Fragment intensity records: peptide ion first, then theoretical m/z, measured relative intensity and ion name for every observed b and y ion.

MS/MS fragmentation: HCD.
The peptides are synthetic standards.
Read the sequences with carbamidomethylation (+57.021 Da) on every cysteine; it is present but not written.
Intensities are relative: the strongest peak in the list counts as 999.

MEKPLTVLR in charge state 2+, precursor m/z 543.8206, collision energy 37
(698.456, 999) [y6] | (175.119, 180) [y1] | (826.551, 100) [y7] | (488.319, 90) [y4] | (601.403, 90) [y5] | (261.090, 50) [b2] | (349.732, 50) [y6(2+)] | (413.779, 50) [y7(2+)] |
(955.594, 40) [y8] | (288.203, 20) [y2] | (387.271, 20) [y3] | (400.223, 10) [b7(2+)]

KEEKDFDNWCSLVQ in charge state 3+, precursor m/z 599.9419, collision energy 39
(147.076, 999) [y1] | (246.145, 180) [y2] | (892.405, 50) [b7] | (1006.448, 50) [b8] | (387.187, 40) [b3] | (515.282, 40) [b4] | (596.767, 40) [b9(2+)] | (258.145, 30) [b2] |
(630.309, 30) [b5] | (1192.527, 30) [b9] | (503.727, 20) [b8(2+)] | (777.378, 20) [b6] | (446.706, 10) [b7(2+)]

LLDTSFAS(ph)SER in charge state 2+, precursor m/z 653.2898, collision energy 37
(227.175, 999) [b2] | (175.119, 919) [y1] | (342.202, 649) [b3] | (391.194, 350) [y3] | (1079.404, 300) [y9] | (863.329, 260) [y7] | (776.297, 250) [y6]